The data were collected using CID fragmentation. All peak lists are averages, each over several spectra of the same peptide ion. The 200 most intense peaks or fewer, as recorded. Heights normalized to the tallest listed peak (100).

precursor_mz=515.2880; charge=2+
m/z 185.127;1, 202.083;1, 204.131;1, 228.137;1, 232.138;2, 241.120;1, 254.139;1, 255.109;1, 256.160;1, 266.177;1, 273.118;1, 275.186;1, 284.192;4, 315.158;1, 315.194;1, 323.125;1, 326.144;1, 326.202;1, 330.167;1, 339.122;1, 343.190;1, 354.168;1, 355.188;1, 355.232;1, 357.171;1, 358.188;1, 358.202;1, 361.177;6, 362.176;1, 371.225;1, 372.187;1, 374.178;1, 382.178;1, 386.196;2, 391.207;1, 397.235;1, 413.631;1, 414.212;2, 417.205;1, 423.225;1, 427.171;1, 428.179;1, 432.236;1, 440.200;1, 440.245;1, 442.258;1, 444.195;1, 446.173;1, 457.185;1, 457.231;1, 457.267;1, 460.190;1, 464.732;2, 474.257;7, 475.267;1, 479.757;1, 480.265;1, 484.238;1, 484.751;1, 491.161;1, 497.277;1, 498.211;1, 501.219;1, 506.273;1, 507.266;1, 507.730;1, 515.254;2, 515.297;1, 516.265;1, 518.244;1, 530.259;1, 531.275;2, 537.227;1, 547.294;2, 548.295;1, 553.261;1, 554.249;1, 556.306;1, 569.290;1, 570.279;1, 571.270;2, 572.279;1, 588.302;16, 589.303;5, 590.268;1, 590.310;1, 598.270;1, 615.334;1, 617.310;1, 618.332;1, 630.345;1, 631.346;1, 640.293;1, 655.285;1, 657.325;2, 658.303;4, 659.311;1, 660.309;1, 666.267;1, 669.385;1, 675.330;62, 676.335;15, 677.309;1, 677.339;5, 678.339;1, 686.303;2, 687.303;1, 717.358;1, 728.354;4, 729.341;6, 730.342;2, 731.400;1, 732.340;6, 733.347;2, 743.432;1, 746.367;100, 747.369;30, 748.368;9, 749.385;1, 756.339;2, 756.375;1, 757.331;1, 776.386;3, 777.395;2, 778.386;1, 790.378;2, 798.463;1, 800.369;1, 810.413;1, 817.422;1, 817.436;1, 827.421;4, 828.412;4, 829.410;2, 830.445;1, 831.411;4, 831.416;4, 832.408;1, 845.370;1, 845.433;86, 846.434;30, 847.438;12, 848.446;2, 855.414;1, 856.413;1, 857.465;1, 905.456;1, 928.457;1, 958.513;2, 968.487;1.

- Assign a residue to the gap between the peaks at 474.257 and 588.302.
  The residue mass of asparagine (N) is 114.043, which matches the gap of 114.045.

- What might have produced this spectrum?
  AIVASNLEGR (confidence 99%)

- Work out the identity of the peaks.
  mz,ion
185.13,b(2)
202.08,internal SN
232.14,y(2)
255.11,internal ASN-18
266.18,b(3)-18
273.12,internal ASN
284.19,b(3)
315.16,internal SNL
355.23,b(4)
357.17,internal NLE
361.18,y(3)
362.18,y(3) 13C
371.23,internal IVAS
372.19,internal VASN
386.20,internal ASNL
414.21,y(8)-18^2+
423.23,y(8)^2+
442.26,b(5)
444.20,internal SNLE
457.23,y(4)-17
474.26,y(4)
475.27,y(4) 13C
479.76,y(9)^2+
480.27,y(9)^2+ 13C
506.27,p-18^2+
556.31,b(6)
571.27,y(5)-17
572.28,y(5)-17 13C
588.30,y(5)
589.30,y(5) 13C
590.31,y(5) 13C2
657.33,y(6)-18
658.30,y(6)-17
659.31,y(6)-17 13C
669.39,b(7)
675.33,y(6)
676.34,y(6) 13C
677.34,y(6) 13C2
678.34,y(6) 13C3
728.35,y(7)-18
729.34,y(7)-17
730.34,y(7)-17 13C
746.37,y(7)
747.37,y(7) 13C
748.37,y(7) 13C2
827.42,y(8)-18
828.41,y(8)-17
829.41,y(8)-17 13C
845.43,y(8)
846.43,y(8) 13C
847.44,y(8) 13C2
848.45,y(8) 13C3
958.51,y(9)